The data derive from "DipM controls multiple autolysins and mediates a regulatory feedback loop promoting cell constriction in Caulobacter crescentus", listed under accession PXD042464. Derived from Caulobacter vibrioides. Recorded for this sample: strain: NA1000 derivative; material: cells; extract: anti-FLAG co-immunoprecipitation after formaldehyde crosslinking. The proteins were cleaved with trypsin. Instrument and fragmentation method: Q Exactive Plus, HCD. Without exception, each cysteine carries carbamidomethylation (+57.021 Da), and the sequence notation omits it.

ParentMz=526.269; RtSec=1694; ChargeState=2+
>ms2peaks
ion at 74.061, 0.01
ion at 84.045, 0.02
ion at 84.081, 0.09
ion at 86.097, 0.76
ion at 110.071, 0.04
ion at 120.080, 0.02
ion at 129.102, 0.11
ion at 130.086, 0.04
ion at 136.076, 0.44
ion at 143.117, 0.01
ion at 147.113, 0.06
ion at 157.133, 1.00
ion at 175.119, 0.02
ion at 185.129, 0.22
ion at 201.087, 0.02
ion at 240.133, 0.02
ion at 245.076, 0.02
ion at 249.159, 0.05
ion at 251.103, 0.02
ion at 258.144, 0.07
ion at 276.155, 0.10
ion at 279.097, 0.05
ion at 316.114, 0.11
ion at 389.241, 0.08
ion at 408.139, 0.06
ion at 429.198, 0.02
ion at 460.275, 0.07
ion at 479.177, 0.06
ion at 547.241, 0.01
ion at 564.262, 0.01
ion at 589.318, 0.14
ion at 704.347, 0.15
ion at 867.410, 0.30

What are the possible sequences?
ALYDEALEK 99%

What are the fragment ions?
84.045 imm. E-H2O | 84.081 imm. K-NH3 | 86.097 imm. L/I | 129.102 y1-H2O | 130.086 y1-NH3 | 136.076 imm. Y | 147.113 y1 | 157.133 a2 | 185.129 b2 | 201.087 int EA | 245.076 int DE | 251.103 int YD-CO | 258.144 y2-H2O | 276.155 y2 | 279.097 int YD | 316.114 int DEA | 389.241 y3 | 408.139 int YDE | 429.198 int DEAL | 460.275 y4 | 479.177 int YDEA | 589.318 y5 | 704.347 y6 | 867.410 y7

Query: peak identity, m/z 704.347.
That's y6 at m/z 704.347, in other words the last 6 residues (DEALEK), charge 1+.